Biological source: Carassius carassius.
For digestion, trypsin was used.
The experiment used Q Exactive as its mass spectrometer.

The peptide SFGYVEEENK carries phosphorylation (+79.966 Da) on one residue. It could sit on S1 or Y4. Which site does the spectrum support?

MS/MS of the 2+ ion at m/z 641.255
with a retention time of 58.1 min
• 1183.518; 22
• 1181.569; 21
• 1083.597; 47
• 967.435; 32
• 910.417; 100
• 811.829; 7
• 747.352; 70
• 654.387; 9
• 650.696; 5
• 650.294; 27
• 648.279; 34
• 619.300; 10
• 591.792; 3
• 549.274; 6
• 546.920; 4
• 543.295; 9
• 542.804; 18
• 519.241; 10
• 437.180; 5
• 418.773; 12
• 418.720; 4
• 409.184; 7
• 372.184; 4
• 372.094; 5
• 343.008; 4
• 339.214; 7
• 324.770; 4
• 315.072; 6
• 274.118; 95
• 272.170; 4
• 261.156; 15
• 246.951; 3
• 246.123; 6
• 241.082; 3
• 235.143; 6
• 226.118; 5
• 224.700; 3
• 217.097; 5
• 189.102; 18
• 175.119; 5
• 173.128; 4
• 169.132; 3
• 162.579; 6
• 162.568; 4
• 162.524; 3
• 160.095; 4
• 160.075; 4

Site: S1. Peptide: S[+79.9663]FGYVEEENK. With the modification on S1 there is a fit to b(2) at 315.072, y(7) at 910.417 and y(8) at 967.435; with it on Y4 there is not.

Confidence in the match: 0.99
Peak identities: 910.417 y(7) | 274.118 b(3)-H3PO4 | 747.352 y(6) | 648.279 y(5) | 967.435 y(8) | 261.156 y(2) | 519.241 y(4) | 315.072 b(2) | 437.180 b(4)-H3PO4 | 217.097 b(2)-H3PO4 | 372.094 b(3) | 372.184 y(3)-H2O